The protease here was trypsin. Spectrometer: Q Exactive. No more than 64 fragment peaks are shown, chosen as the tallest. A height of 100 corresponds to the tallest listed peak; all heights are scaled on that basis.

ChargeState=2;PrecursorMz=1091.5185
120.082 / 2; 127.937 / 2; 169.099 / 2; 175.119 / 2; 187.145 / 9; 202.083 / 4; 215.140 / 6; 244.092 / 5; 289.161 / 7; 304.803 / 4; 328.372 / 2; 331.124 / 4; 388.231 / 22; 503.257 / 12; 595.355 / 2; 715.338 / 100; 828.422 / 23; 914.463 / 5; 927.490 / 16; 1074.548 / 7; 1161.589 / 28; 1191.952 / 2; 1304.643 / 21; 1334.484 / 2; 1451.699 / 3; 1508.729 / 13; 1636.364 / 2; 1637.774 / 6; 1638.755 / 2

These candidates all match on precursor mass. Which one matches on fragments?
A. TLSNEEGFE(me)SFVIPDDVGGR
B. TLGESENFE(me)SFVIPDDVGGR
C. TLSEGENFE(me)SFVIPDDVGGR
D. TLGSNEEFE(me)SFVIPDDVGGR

Option A.

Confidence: 90%
Identified fragments:
imm. F 120.082
y1 175.119
a2 187.145
int(SN) 202.083
b2 215.140
int(NE) 244.092
y3 289.161
int(SNE) 331.124
y4 388.231
y5 503.257
y7 715.338
y8 828.422
y9 927.490
y10 1074.548
y11 1161.589
y12 1304.643
y13 1451.699
y14 1508.729
y15 1637.774